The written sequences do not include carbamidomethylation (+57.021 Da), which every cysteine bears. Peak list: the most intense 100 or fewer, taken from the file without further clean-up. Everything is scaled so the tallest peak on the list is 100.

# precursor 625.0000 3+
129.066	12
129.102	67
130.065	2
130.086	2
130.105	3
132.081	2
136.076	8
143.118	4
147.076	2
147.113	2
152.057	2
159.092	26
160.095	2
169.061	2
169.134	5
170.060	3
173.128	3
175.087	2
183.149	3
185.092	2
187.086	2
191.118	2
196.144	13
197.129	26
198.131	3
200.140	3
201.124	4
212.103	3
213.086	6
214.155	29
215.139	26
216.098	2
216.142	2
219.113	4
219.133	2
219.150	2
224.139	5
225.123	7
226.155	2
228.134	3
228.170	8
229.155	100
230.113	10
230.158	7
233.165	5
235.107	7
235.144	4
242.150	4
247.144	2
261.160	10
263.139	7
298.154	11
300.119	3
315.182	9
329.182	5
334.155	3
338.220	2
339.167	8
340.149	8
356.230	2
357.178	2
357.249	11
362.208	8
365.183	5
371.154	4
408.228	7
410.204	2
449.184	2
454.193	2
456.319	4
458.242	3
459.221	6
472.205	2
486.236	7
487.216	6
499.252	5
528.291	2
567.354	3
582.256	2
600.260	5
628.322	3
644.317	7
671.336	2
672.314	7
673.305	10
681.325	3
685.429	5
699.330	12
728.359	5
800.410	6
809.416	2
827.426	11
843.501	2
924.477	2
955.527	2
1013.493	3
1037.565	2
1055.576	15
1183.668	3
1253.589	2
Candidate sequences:
#1 QIDFWKPDSATQVKPL [0.99]
Mods: none; Chemical formula: C87H133N21O25; Calculated monoisotopic mass: 1871.9781 Da; Mass error: +0.0 ppm; Backbone bonds with an ion: 10 of 15; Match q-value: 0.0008; Measured neutral mass: 1871.978 Da; Peptide ends: one end was not made by the enzyme; Order not fixed by the main ion series: Q1-I2, F4-W5, S9-A10, T11-Q12, P15-L16
Marked peaks: y2 229.155 | a2 214.155 | imm. W 159.092 | y10 1055.576 | y3 357.249 | internal-TQ 230.113 | b5-NH3 673.305 | internal-WK 315.182 | b3-NH3 340.149 | internal-VK 228.170 | b3-H2O 339.167 | y2 iso1 230.158 | b2-NH3 225.123 | b4-H2O 486.236 | b5-H2O 672.314 | b4-NH3 487.216 | b6-H2O 800.410 | internal-PD 213.086 | internal-PDSATQ 600.260 | b2-H2O 224.139 | a3 329.182 | y6 685.429 | b2 242.150 | y4 456.319 | y5-NH3 567.354 | y11 1183.668 | internal-PDS 300.119 | internal-QV-CO 200.140 | internal-FW 334.155 | b7^2+ 458.242 | internal-TQ-H2O 212.103 | internal-QV 228.134 | internal-PD-CO 185.092 | internal-DFW 449.184 | internal-QVK 356.230 | b3 357.178 | internal-KP 226.155 | imm. W iso1 160.095 | internal-PDSAT 472.205 | y10^2+ 528.291 | y10-H2O 1037.565 | y8 843.501

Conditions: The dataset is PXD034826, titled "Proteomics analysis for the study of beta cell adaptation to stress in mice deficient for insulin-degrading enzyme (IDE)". Origin (species): Mus musculus. Conditions of this sample: strain: NOD; material: pancreatic islets. Proteolytic enzyme: trypsin. Which instrument? timsTOF. Charge deconvolution was applied to those fragments whose charge was readable.